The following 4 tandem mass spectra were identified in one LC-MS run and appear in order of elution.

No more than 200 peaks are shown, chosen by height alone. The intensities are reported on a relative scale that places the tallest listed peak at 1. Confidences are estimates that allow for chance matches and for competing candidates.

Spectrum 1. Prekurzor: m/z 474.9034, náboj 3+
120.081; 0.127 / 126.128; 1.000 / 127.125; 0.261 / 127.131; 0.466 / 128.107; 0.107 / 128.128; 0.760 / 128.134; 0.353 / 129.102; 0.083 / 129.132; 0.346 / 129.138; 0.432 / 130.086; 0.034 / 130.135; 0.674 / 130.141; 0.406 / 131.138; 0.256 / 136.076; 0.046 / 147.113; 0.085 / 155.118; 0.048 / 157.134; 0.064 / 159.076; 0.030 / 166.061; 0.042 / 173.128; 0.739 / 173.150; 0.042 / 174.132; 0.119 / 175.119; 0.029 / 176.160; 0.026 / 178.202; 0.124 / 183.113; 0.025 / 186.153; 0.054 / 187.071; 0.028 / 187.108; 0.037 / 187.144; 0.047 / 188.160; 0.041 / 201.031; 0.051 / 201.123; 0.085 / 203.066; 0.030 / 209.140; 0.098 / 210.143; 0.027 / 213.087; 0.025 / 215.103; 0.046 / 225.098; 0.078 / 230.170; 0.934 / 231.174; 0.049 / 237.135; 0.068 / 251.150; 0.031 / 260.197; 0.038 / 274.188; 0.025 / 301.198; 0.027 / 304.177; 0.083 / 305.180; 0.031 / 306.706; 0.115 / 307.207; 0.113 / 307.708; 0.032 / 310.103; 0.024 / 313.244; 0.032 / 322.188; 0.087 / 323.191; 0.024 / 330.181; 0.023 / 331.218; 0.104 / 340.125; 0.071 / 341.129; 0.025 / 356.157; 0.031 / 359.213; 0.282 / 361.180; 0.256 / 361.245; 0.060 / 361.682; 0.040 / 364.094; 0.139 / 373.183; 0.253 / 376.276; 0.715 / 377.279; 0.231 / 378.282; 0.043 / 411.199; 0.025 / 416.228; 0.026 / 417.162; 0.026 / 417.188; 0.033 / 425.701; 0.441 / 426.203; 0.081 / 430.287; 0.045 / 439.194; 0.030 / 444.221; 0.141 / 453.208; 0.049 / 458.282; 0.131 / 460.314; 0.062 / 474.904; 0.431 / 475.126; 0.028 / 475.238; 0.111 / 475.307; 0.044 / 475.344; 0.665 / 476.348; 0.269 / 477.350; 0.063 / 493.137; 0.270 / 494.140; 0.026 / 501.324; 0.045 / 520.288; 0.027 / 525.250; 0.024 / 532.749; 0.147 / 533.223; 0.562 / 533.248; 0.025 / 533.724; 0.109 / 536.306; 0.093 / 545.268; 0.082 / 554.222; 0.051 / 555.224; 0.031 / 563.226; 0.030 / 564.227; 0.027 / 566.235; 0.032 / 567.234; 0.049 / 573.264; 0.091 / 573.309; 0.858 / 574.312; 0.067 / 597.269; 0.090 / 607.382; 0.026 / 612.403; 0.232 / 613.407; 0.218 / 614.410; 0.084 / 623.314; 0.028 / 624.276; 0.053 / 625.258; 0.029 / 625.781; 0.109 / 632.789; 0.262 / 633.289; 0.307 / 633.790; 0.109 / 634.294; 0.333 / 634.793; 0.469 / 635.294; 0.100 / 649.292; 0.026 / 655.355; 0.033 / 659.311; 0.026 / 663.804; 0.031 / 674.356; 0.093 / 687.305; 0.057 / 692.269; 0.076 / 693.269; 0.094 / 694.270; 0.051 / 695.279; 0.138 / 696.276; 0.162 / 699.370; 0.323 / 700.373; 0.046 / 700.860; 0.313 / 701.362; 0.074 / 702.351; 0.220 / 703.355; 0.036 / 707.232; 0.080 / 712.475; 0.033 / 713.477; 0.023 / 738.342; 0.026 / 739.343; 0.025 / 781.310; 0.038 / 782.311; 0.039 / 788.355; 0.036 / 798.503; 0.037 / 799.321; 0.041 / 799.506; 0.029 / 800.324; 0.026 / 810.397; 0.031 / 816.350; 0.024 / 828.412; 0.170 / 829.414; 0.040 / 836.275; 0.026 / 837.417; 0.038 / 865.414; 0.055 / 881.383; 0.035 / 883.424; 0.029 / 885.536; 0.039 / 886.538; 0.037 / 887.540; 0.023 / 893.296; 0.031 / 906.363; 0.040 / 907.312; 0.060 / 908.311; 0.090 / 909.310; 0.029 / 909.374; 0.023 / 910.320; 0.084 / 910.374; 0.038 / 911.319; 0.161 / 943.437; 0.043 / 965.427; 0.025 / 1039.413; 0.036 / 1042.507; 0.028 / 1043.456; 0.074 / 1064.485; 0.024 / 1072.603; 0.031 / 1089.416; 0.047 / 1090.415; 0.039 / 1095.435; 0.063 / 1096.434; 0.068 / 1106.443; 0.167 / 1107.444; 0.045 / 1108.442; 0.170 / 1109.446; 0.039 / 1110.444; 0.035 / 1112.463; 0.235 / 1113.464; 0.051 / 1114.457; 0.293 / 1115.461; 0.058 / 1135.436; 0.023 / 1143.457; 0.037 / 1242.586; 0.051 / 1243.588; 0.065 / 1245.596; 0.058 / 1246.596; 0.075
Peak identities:
376.28 → y1
536.31 → y2
699.37 → y3
425.70 → y4++
965.43 → y5
1064.49 → y6
532.75 → y6++
359.21 → b1
458.28 → b2
573.31 → b3
417.19 → y4-NH3++
331.22 → a1
430.29 → a2
474.90 → precursor+++
475.13 → internal E(na)YC(cam)
136.08 → imm Y
230.17 → tag ion
126.13 → tag reporter
127.13 → tag reporter
127.13 → tag reporter
128.13 → tag reporter
128.13 → tag reporter
129.13 → tag reporter
129.14 → tag reporter
130.14 → tag reporter
130.14 → tag reporter
131.14 → tag reporter
231.17 → tag ion isotope
377.28 → y1 isotope
378.28 → y1 2nd isotope
426.20 → y4++ isotope
475.24 → precursor+++ isotope
533.25 → y6++ isotope
574.31 → b3 isotope
700.37 → y3 isotope
Peptide call: (tmt)-EVDEYC(cam)K(tmt) with a sodium ion in place of a proton (+21.982 Da); the site is not settled
Confidence in the match: 90%

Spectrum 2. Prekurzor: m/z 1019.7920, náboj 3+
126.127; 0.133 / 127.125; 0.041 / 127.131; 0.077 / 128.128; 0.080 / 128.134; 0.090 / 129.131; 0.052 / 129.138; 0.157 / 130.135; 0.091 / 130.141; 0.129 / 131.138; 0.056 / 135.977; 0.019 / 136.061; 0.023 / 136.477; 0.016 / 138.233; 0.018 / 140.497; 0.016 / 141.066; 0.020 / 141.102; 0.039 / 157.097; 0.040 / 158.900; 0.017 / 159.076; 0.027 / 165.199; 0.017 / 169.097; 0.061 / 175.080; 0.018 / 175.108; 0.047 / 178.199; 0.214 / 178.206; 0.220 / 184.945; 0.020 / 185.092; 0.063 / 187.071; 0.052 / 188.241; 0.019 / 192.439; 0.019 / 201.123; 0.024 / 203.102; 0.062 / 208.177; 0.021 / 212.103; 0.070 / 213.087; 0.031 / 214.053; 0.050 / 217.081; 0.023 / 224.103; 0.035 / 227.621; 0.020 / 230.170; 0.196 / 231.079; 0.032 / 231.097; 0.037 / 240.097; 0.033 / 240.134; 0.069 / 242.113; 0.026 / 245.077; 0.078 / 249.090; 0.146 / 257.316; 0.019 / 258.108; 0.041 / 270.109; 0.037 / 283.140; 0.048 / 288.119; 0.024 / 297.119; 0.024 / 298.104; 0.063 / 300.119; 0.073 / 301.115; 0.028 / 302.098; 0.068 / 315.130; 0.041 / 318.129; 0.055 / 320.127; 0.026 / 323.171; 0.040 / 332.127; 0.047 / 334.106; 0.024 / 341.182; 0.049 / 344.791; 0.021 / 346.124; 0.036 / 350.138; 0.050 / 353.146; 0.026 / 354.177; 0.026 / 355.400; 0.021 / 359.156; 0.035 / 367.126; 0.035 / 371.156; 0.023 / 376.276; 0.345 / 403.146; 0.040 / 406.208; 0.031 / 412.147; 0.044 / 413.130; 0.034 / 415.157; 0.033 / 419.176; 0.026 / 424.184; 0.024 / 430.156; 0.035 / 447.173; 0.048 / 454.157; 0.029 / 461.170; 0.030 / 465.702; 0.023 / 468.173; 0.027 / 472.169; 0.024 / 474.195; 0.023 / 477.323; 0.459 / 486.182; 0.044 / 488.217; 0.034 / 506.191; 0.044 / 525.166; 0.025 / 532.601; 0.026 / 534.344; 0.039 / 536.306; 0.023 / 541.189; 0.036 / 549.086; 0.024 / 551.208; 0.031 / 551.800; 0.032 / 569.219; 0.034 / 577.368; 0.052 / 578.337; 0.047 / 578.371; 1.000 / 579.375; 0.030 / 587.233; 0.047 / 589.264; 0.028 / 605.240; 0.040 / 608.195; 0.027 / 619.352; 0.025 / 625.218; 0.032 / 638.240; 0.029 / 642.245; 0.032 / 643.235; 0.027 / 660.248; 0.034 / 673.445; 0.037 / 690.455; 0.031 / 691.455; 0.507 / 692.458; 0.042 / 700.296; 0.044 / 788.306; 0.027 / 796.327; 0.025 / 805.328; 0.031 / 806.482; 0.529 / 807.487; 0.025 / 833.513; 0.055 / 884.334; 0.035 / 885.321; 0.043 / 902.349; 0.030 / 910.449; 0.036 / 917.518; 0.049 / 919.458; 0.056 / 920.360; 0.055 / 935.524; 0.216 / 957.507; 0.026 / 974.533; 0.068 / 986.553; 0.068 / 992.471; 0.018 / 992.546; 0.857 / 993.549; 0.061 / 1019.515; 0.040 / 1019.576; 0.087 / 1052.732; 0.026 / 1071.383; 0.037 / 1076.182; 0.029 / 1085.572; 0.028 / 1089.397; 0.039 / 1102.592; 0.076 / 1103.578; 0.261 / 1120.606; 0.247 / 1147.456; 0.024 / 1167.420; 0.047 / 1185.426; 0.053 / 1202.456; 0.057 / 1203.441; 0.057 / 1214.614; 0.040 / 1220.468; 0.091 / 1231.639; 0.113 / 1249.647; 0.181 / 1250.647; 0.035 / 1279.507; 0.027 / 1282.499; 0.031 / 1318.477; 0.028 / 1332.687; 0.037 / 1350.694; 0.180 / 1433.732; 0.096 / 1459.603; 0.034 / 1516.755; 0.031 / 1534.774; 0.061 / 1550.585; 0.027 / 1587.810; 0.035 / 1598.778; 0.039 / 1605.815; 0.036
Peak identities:
376.28 → y1
477.32 → y2
578.37 → y3
691.46 → y4
806.48 → y5
935.52 → y6
992.55 → y7
1120.61 → y8
1249.65 → y9
1350.69 → y10
1598.78 → y12
919.46 → y15++
203.10 → b2
318.13 → b3
447.17 → b4
605.24 → b6
920.36 → b9
1220.47 → b12
1459.60 → b15
673.45 → y4-H2O
917.52 → y6-H2O
974.53 → y7-H2O
1102.59 → y8-H2O
1103.58 → y8-NH3
551.80 → y8-H2O++
1231.64 → y9-H2O
1332.69 → y10-H2O
1433.73 → y11-CH4SO
1534.77 → y12-CH4SO
1605.82 → y13-CH4SO
910.45 → y15-H2O++
185.09 → b2-H2O
300.12 → b3-H2O
486.18 → b5-H2O
587.23 → b6-H2O
788.31 → b8-H2O
902.35 → b9-H2O
1089.40 → b11-NH3
1202.46 → b12-H2O
1203.44 → b12-NH3
175.11 → a2
419.18 → a4
141.07 → internal GT-H2O
141.10 → internal PA-CO
159.08 → internal GT
169.10 → internal PA
187.07 → internal EG
212.10 → internal NP
213.09 → internal TE-H2O
217.08 → internal TD
231.08 → internal TM(ox)-H2O
231.10 → internal TE
240.10 → internal EQ-H2O
240.13 → internal PAA
245.08 → internal DE
249.09 → internal TM(ox)
258.11 → internal EQ
270.11 → internal EGT-H2O
283.14 → internal NPA
288.12 → internal EGT
297.12 → internal EQG-H2O
301.12 → internal NGE
302.10 → internal DEG
315.13 → internal EQG
320.13 → internal ATM(ox)
332.13 → internal TM(ox)T-H2O
341.18 → internal PAAT
346.12 → internal TDE
350.14 → internal TM(ox)T
354.18 → internal NPAA
359.16 → internal TEQ
403.15 → internal TDEG
415.16 → internal NNGE
430.16 → internal QGED
488.22 → internal PAATM(ox)
506.19 → internal M(ox)TEQ
589.26 → internal PAATM(ox)T
230.17 → tag ion
126.13 → tag reporter
127.13 → tag reporter
127.13 → tag reporter
128.13 → tag reporter
128.13 → tag reporter
129.13 → tag reporter
129.14 → tag reporter
130.14 → tag reporter
130.14 → tag reporter
131.14 → tag reporter
579.38 → y3 isotope
692.46 → y4 isotope
807.49 → y5 isotope
993.55 → y7 isotope
1250.65 → y9 isotope
Peptide call: TTDEGTSNNGENPAATM(ox)TEQGEDITTK(tmt)
Confidence in the match: 98%
PTMs: oxidation on M17 and a TMT 6/10/11-plex tag on K27
Matched intensity: 76%
Backbone bonds with an ion: 17 of 26
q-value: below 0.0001

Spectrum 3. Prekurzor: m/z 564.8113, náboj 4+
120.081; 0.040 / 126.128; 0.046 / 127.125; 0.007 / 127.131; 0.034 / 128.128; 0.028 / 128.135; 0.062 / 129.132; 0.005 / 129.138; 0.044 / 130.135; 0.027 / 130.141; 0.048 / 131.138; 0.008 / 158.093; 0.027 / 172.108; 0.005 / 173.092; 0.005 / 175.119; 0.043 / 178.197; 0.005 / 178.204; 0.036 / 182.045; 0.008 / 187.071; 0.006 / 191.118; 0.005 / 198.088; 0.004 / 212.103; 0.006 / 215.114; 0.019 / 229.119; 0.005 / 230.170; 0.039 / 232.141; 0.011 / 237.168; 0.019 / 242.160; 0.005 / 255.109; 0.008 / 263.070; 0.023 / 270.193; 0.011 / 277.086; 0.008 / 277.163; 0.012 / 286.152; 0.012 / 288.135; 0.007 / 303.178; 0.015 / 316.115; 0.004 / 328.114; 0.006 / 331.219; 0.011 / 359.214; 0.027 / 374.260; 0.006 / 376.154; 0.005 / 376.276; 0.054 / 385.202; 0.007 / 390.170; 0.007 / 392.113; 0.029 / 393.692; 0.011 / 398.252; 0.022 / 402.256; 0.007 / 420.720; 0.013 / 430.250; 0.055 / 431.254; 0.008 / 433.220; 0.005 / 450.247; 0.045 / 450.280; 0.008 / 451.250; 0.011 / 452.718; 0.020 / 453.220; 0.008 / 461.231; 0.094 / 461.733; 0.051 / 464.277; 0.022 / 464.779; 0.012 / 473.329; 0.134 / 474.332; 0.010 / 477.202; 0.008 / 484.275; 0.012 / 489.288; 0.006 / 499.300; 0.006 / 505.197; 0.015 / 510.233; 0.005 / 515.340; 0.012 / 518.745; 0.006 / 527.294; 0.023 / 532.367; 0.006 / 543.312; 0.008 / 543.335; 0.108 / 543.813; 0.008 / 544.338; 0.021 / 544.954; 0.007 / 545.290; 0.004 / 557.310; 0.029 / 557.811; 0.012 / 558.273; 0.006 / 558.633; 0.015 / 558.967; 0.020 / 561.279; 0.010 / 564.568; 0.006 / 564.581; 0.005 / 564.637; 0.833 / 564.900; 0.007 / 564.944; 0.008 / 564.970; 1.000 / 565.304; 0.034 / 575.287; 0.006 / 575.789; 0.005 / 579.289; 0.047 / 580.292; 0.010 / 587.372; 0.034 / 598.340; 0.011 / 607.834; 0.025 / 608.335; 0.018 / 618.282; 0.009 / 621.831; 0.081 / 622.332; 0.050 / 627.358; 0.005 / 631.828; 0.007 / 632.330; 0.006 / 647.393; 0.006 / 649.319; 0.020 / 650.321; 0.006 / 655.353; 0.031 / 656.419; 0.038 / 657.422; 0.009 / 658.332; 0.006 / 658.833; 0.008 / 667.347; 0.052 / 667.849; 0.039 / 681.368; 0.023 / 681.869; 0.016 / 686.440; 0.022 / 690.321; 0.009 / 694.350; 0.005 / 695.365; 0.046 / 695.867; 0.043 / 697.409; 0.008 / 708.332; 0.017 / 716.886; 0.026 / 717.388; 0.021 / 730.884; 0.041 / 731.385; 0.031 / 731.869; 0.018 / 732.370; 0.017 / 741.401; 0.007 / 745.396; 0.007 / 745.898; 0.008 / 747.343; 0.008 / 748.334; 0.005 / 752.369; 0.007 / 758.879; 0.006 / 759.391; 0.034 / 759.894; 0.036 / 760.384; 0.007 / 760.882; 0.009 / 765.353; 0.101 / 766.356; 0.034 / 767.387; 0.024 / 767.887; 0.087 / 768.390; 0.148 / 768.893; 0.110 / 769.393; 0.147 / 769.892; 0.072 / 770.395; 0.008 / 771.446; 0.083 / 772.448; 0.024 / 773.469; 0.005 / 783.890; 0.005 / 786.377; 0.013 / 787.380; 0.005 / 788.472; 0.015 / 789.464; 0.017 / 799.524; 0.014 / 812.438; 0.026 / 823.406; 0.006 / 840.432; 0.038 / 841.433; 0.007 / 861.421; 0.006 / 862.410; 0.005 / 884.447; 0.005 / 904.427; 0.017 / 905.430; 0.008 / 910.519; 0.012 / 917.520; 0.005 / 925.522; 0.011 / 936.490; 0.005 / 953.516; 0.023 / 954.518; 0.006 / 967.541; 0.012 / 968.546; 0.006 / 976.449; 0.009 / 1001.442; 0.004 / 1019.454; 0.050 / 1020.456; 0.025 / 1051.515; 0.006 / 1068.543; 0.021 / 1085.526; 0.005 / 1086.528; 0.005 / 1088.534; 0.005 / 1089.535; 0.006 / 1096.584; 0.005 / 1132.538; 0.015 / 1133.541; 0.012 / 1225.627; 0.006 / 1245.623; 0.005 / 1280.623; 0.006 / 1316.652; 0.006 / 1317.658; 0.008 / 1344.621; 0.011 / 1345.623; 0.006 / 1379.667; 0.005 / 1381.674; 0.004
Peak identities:
376.28 → y1
473.33 → y2
237.17 → y2++
587.37 → y3
686.44 → y4
799.52 → y5
270.19 → b2
398.25 → b3
527.29 → b4
655.35 → b5
385.20 → b6++
840.43 → b7
420.72 → b7++
953.52 → b8
1068.54 → b9
1344.62 → b11
191.12 → b3-NH3++
752.37 → b6-NH3
823.41 → b7-NH3
936.49 → b8-NH3
1051.52 → b9-NH3
1280.62 → b11-CH4SO
499.30 → a4
627.36 → a5
812.44 → a7
925.52 → a8
230.17 → tag ion
126.13 → tag reporter
127.13 → tag reporter
127.13 → tag reporter
128.13 → tag reporter
128.14 → tag reporter
129.13 → tag reporter
129.14 → tag reporter
130.14 → tag reporter
130.14 → tag reporter
131.14 → tag reporter
474.33 → y2 isotope
841.43 → b7 isotope
954.52 → b8 isotope
1345.62 → b11 isotope
Peptide call: RLQEQNAIDM(ox)EIIVNPK(tmt)
Confidence in the match: 99%
PTMs: oxidation on M10 and a TMT 6/10/11-plex tag on K17
Matched intensity: 16%
Backbone bonds with an ion: 14 of 16
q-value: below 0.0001

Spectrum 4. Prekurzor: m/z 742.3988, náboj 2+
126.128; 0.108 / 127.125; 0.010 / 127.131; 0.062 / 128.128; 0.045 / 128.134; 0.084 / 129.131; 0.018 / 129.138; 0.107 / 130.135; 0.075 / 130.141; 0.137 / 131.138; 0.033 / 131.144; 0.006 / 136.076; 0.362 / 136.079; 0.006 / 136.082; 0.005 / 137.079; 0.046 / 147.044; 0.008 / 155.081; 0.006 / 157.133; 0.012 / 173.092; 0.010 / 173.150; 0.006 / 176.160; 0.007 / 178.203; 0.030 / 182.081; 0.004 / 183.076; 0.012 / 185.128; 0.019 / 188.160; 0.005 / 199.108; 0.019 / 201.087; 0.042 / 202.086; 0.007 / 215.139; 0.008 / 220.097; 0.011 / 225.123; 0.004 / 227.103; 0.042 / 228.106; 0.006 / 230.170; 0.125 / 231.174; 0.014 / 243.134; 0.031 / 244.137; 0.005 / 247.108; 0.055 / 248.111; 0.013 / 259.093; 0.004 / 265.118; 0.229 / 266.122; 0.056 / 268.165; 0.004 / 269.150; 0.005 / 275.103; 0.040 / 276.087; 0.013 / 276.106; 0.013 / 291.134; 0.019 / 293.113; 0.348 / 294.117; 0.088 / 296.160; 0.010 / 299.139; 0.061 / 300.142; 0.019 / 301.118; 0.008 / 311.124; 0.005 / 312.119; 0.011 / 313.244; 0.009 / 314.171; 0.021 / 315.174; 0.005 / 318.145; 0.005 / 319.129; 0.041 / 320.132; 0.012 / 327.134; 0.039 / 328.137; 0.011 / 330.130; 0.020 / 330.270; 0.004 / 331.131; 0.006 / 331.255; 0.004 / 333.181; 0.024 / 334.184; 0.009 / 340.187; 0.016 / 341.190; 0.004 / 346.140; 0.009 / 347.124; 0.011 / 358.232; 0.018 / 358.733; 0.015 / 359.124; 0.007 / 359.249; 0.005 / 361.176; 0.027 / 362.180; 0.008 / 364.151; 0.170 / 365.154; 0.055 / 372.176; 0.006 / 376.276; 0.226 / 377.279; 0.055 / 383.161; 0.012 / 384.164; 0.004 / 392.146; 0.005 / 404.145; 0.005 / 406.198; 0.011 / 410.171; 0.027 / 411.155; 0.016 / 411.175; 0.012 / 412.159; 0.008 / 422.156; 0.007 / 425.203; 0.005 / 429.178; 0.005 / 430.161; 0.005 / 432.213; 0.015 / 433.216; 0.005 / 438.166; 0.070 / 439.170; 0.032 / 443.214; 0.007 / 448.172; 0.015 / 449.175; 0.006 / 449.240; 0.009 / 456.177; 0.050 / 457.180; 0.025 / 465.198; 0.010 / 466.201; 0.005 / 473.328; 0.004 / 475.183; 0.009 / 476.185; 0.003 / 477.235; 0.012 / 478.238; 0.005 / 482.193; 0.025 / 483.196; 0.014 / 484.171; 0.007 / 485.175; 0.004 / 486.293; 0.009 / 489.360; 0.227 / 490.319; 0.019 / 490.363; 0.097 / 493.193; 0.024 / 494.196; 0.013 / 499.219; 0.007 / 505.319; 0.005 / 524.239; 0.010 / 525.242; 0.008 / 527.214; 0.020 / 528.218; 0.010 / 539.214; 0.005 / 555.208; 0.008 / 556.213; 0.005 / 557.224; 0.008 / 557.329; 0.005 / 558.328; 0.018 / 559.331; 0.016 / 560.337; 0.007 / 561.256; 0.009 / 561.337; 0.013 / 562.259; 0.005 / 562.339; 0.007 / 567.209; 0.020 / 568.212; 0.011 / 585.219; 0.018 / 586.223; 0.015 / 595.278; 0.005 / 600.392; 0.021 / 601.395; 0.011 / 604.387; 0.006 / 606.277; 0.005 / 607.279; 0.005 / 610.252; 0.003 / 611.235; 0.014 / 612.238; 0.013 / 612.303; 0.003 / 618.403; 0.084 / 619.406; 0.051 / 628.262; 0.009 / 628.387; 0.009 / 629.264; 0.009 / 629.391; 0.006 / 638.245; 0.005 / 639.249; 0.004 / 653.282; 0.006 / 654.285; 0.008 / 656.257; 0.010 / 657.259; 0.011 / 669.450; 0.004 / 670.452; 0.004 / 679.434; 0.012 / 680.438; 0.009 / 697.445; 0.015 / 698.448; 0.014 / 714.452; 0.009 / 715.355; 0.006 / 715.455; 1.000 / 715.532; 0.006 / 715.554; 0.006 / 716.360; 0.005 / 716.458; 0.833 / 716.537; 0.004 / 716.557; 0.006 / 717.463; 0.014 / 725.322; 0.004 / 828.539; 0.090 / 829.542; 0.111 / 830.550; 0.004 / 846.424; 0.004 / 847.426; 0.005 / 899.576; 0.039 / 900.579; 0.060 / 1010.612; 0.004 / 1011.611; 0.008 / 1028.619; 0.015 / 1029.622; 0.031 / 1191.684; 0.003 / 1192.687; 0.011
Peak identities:
376.28 → y1
489.36 → y2
618.40 → y3
715.46 → y4
828.54 → y5
899.58 → y6
1028.62 → y7
1191.68 → y8
293.11 → b2
456.18 → b3
585.22 → b4
656.26 → b5
359.25 → y1-NH3
600.39 → y3-H2O
697.45 → y4-H2O
1010.61 → y7-H2O
275.10 → b2-H2O
438.17 → b3-H2O
567.21 → b4-H2O
638.25 → b5-H2O
265.12 → a2
557.22 → a4
628.26 → a5
157.13 → internal AL-CO
173.09 → internal EA-CO
183.08 → internal EA-H2O
185.13 → internal AL
199.11 → internal PE-CO
201.09 → internal EA
215.14 → internal EL-CO
225.12 → internal EL-H2O
227.10 → internal PE
243.13 → internal EL
296.16 → internal EAL-H2O
299.14 → internal YY-CO
314.17 → internal EAL
327.13 → internal YY
340.19 → internal LPE
346.14 → internal YEA-H2O
364.15 → internal YEA
477.24 → internal YEAL
527.21 → internal YYEA
136.08 → imm Y
230.17 → tag ion
126.13 → tag reporter
127.13 → tag reporter
127.13 → tag reporter
128.13 → tag reporter
128.13 → tag reporter
129.13 → tag reporter
129.14 → tag reporter
130.14 → tag reporter
130.14 → tag reporter
131.14 → tag reporter
131.14 → tag reporter
137.08 → imm Y isotope
228.11 → internal PE isotope
231.17 → tag ion isotope
244.14 → internal EL isotope
266.12 → a2 isotope
276.11 → b2-H2O isotope
294.12 → b2 isotope
300.14 → internal YY-CO isotope
315.17 → internal EAL isotope
328.14 → internal YY isotope
341.19 → internal LPE isotope
365.15 → internal YEA isotope
377.28 → y1 isotope
439.17 → b3-H2O isotope
457.18 → b3 isotope
478.24 → internal YEAL isotope
490.36 → y2 isotope
528.22 → internal YYEA isotope
568.21 → b4-H2O isotope
601.40 → y3-H2O isotope
619.41 → y3 isotope
639.25 → b5-H2O isotope
Peptide call: EYYEALPELK(tmt)
Confidence in the match: 99%
PTMs: a TMT 6/10/11-plex tag on K10
Matched intensity: 69%
Backbone bonds with an ion: 8 of 9
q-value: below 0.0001

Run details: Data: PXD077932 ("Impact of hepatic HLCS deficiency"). The biological material was derived from Mus musculus. Recorded for this sample: run type: fraction series; material: liver; genotype: Hlcs floxed; time: 24 h fasted; tmt mix: eGFP-injected control and iCre-injected Hlcs liver knockout; fraction: 22. Protein cleavage by trypsin. Setup: Orbitrap Fusion Lumos, HCD.